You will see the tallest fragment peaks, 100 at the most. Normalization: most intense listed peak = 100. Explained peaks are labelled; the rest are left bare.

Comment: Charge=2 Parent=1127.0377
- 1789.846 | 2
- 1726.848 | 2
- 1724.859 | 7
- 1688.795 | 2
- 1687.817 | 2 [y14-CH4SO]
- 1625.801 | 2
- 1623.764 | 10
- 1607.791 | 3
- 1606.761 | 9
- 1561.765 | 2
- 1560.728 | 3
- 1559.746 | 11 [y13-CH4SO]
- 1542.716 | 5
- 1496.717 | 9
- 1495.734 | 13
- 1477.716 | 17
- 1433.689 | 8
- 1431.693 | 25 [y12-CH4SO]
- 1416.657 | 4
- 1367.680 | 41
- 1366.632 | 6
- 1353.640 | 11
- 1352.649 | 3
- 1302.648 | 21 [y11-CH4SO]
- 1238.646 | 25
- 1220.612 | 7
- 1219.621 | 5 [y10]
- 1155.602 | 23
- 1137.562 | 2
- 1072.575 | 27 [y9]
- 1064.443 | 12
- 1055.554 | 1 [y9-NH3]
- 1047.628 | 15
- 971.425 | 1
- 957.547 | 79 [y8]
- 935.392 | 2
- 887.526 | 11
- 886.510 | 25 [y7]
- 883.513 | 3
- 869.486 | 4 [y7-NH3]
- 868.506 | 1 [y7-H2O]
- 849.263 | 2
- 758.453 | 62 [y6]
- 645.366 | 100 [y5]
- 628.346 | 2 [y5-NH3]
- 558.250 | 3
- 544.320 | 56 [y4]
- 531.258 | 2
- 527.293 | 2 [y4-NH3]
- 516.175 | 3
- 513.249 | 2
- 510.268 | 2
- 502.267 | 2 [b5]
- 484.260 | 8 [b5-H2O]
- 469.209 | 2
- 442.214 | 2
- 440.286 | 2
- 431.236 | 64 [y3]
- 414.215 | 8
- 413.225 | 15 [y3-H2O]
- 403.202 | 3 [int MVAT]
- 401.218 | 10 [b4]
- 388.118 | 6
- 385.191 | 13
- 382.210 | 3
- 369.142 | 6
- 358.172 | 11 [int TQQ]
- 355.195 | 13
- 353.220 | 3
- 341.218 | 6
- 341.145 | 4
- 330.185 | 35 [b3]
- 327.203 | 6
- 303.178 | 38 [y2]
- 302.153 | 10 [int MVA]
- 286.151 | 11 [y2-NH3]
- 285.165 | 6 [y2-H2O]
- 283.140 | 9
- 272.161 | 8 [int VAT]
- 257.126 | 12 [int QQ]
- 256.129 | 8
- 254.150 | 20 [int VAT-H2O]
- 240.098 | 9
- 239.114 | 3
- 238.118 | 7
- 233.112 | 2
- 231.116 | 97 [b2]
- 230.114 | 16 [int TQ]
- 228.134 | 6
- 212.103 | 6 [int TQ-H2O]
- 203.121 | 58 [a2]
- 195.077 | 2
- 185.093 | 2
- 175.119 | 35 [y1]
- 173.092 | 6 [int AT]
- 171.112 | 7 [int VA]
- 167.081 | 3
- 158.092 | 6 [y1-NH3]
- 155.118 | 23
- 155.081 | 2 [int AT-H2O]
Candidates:
#1 VMVATQQEM(ox)M(ox)DAQLTLQQR (99%)
Chemical formula: C91H157N27O33S3 | Monoisotopic mass: 2252.0599 Da | Precursor mass error: +0.4 ppm | Intensity explained: 68% | Bond coverage: 14 of 18 | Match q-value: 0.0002 | From protein: NADH dehydrogenase [ubiquinone] 1 beta subcomplex subunit 7 (Ndufb7, Q9CR61) | Location: 38-56 | Organism: Mus musculus | Measured neutral mass: 2252.061 Da | Order taken from the database: V1-M2, Q6-M9

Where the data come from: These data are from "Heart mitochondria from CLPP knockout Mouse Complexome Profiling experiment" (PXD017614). The sample was taken from Mus musculus. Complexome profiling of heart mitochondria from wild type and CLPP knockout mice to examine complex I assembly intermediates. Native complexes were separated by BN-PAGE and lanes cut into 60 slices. Conditions of this sample: material: heart mitochondria; extract: digitonin, BN-PAGE gel slices. Proteins were digested with trypsin. The data come from Q Exactive. Processing: isotope clusters collapsed and converted to charge 1; other peaks left as measured.